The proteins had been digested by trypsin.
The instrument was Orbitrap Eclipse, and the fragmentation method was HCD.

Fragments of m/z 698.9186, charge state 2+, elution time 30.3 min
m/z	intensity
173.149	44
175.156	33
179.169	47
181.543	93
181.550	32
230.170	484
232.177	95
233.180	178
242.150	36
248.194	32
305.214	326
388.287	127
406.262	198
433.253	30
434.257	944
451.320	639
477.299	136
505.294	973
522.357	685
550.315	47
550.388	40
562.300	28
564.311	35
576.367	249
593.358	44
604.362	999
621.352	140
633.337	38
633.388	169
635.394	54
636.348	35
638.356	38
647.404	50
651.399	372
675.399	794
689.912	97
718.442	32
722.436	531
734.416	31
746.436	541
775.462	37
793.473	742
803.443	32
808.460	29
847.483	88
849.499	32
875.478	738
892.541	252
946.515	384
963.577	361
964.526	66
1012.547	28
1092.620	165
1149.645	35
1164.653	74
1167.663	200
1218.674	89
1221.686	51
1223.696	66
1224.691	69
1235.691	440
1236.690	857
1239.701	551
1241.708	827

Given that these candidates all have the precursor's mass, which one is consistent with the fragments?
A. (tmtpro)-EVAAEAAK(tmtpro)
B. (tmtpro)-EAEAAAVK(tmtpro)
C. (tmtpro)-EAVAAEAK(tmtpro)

It's C: (tmtpro)-EAVAAEAK(tmtpro). Matched fragment ions of the b and y series: 10 for A, 7 for B and 14 for C.

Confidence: 0.99
Assigned peaks:
604.362: b3+
505.294: b2+
434.257: b1+
675.399: b4+
793.473: y5+
875.478: b6+
522.357: y2+
451.320: y1+
746.436: b5+
722.436: y4+
946.515: b7+
651.399: y3+
963.577: y7+
305.214: tag ion
892.541: y6+
576.367: a3+
406.262: a1+
633.388: y3-H2O+
477.299: a2+
689.912: parent-H2O++
847.483: a6+
647.404: a4+
775.462: y5-H2O+
242.150: AVA internal
718.442: a5+